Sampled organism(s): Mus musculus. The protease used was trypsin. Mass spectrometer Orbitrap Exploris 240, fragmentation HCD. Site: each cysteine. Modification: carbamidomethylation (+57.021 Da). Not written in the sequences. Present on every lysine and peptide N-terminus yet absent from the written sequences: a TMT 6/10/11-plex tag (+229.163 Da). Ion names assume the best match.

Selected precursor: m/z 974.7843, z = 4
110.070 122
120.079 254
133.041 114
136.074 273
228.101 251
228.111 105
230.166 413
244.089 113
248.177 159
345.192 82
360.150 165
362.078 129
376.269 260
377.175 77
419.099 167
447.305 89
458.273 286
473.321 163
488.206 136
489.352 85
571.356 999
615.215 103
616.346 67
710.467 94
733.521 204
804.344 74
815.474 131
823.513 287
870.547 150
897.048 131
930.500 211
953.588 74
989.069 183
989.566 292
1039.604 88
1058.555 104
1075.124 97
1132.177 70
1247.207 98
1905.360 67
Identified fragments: 376.27 [y1] | 733.52 [y2] | 710.47 [y6++] | 823.51 [y8++] | 897.05 [y9++] | 953.59 [y10++] | 1075.12 [y12++] | 345.19 [b1] | 458.27 [b2] | 571.36 [b3] | 815.47 [b5] | 930.50 [b6] | 1058.56 [b7] | 244.09 [internal DQ] | 360.15 [internal PFD] | 488.21 [internal PFDQ] | 120.08 [immonium F] | 230.17 [tag ion]
Match: N(+0.98)IIPFDQMTIDDLNEIFPETKLDKK picked at isotope +1 - strong
Modified residues: deamidation on N1; Chemical formula: C166[13C]16H292N34[15N]4O52S; Calculated mass: 3894.1512 Da; Intensity explained: 58%; Bonds covered: 13 of 24; Neutral mass: 3895.108 Da (M+1 peak)